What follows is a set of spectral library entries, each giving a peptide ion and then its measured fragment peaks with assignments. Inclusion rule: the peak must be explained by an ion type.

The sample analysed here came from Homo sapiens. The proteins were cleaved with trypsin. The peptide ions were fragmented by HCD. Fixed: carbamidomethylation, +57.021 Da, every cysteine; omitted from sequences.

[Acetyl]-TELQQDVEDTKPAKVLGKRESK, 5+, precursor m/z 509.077
116.072 21 a1
129.103 73 y1-H2O
144.067 32 b1
147.114 20 y1
234.146 16 y2
255.100 62 b2-H2O
273.110 16 b2
370.212 10 int LQQ
386.196 10 b3
404.923 12 y11+++
481.305 24 y13+++
481.637 31 y13+++ iso1
519.648 34 y14+++
519.980 36 y14+++ iso1
562.661 81 y15+++
595.684 31 y16+++
597.876 11 y11-H2O++
598.370 10 y11-NH3++
606.880 100 y11++
634.026 48 y17+++
670.930 11 y12++
676.716 23 y18+++
704.413 28 y6
721.453 19 y13++
778.966 15 y14++
779.463 24 y14++ iso1
817.495 33 y7
834.483 10 y15-H2O++
843.489 24 y15++
843.991 29 y15++ iso1
916.573 9 y8
Assignment confidence: 99%

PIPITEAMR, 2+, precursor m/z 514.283
158.092 2 y1-NH3
175.119 13 y1
183.149 95 a2
187.144 1 int IT-CO
197.129 4 int IT-H2O
211.144 26 b2
215.140 2 int IT
231.096 1 int TE
289.133 1 y2-NH3
294.182 1 int PIT-H2O
302.133 2 int TEA
306.160 1 y2
312.194 2 int PIT
360.169 1 y3-NH3
377.196 7 y3
400.212 4 y7-H2O++
409.216 17 y7++
441.234 2 int PITE
506.239 5 y4
512.275 3 int PITEA
590.262 1 y5-NH3
607.288 48 y5
643.312 1 int PITEAM
702.355 2 y6-H2O
720.372 15 y6
800.403 4 y7-NH3
817.425 100 y7
930.516 1 y8
931.521 2 y8 iso1
Assignment confidence: 99%

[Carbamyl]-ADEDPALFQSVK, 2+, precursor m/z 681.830
120.081 11 immonium F
129.102 9 y1-H2O
130.086 6 y1-NH3
147.112 11 y1
230.077 20 b2
282.181 9 int PAL
284.125 7 int DPA
333.212 10 y3
342.094 4 int DED-H2O
359.120 5 b3
360.103 26 int DED
444.242 6 y4-NH3
445.261 23 y8++
461.274 9 y4
474.148 5 b4
557.305 6 int PALFQ
571.199 6 b5
608.339 33 y5
624.809 6 y11++
642.243 3 b6
721.426 16 y6
792.460 15 y7
889.513 100 y8
1004.547 25 y9
1133.578 8 y10
1248.598 5 y11
1249.597 6 y11 iso1
Assignment confidence: 99%

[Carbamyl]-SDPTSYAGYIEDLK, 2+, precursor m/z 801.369
129.102 19 y1-H2O
130.087 15 y1-NH3
136.076 24 immonium Y
147.113 30 y1
228.062 12 b2-H2O
260.197 28 y2
268.130 23 int PTS-H2O
286.141 14 int PTS
343.124 9 b3
375.222 21 y3
401.165 5 int DPTS
426.162 12 b4-H2O
444.175 9 b4
504.267 28 y4
513.198 18 b5-H2O
617.356 29 y5
676.263 17 b6-H2O
678.837 39 y12++
780.409 16 y6
837.434 72 y7
908.473 100 y8
1071.534 46 y9
1158.565 61 y10
1259.623 28 y11
1356.681 14 y12
Assignment confidence: 99%

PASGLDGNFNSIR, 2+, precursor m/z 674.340
120.081 23 immonium F
141.102 61 a2
169.097 60 b2
175.119 59 y1
256.129 29 b3
258.145 8 int SGL
288.203 14 y2
295.141 9 b4-H2O
313.151 22 b4
375.239 8 y3
489.281 11 y4
541.267 12 b6
636.349 19 y5
665.337 17 precursor-H2O++
665.835 20 precursor-H2O++ iso1
750.395 11 y6
790.388 7 y7-NH3
807.411 92 y7
905.412 10 y8-NH3
922.440 92 y8
1092.542 37 y10
1162.553 10 y11-NH3
1179.576 100 y11
1250.613 41 y12
Assignment confidence: 90%